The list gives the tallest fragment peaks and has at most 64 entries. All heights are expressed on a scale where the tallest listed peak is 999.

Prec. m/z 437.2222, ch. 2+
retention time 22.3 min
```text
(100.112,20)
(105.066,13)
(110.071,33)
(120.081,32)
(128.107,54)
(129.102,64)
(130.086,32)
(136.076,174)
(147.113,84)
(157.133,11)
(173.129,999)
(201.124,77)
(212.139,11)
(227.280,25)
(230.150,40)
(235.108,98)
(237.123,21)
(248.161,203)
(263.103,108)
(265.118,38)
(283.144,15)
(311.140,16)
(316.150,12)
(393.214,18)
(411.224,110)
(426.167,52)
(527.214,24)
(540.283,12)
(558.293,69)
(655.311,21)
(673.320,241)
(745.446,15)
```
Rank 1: SIDFYTK, 99%
PTMs: none
Chemical formula: C41H60N8O13
Calculated mass: 872.4280 Da
Share of listed intensity explained: 93%
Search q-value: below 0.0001
Neutral mass: 872.430 Da
Order not shown by the fragments: S1-I2
Assigned peaks: 147.11 y1 | 248.16 y2 | 411.22 y3 | 558.29 y4 | 673.32 y5 | 201.12 b2 | 316.15 b3 | 129.10 y1-H2O | 130.09 y1-NH3 | 230.15 y2-H2O | 393.21 y3-H2O | 540.28 y4-H2O | 655.31 y5-H2O | 173.13 a2 | 235.11 internal DF-CO | 237.12 internal YT-CO | 263.10 internal DF | 265.12 internal YT | 283.14 internal FY-CO | 311.14 internal FY | 426.17 internal DFY | 527.21 internal DFYT | 120.08 immonium F | 136.08 immonium Y

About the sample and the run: The proteins had been digested by trypsin. For these spectra the fragmentation method was HCD.